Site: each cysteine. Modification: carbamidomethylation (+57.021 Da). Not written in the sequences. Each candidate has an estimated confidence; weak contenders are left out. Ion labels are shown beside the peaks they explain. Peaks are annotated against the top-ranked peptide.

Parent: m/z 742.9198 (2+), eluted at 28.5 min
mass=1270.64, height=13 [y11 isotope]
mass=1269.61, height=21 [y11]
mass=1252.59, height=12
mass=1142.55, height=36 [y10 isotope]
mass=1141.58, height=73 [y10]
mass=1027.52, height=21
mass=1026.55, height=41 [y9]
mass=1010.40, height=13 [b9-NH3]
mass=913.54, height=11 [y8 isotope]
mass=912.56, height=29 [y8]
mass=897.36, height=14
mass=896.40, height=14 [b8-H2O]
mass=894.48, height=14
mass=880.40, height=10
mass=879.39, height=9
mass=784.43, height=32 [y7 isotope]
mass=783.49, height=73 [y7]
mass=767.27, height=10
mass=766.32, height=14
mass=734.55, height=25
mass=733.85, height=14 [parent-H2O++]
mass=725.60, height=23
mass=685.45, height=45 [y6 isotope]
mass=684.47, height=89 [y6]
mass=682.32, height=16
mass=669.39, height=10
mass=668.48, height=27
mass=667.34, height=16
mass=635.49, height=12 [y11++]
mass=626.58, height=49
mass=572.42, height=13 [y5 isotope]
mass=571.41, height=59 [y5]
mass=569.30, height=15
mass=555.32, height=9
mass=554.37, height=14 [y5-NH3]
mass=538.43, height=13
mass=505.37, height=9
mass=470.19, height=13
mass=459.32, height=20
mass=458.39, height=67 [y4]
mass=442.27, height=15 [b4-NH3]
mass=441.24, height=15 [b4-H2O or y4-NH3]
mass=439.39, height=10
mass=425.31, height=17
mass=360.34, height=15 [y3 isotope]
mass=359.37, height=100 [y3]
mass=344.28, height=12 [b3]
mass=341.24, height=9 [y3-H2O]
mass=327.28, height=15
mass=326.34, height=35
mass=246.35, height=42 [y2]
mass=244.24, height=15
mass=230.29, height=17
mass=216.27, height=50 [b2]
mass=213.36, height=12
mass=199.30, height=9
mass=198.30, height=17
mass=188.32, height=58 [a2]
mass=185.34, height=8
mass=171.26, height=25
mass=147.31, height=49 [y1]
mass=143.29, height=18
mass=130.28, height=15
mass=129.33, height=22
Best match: NTQDNEVLLVLVK
Probability correct: 0.99
Not ruled out: nothing close
Molecular formula: C65H113N17O22; Calculated mass: 1483.8246 Da; Explained intensity: 64%; Backbone bonds with an ion: 11 of 12; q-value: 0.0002; Species: Drosophila melanogaster; Measured neutral mass: 1483.825 Da; Residues the ladder does not order: N1-T2

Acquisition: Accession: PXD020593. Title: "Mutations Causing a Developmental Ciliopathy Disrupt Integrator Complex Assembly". Species listed for the study: Drosophila melanogaster and Homo sapiens. Nuclear extracts, anti-FLAG agarose immunoprecipitation, S-Trap digestion with trypsin; nanoLC-MS/MS on C18 PepMap column, Orbitrap Fusion, positive mode top-speed DDA with ion-trap CID MS/MS, label free. enzyme=trypsin. Instrument used: Orbitrap Fusion. Expect fragment mass errors of up to 0.5 m/z.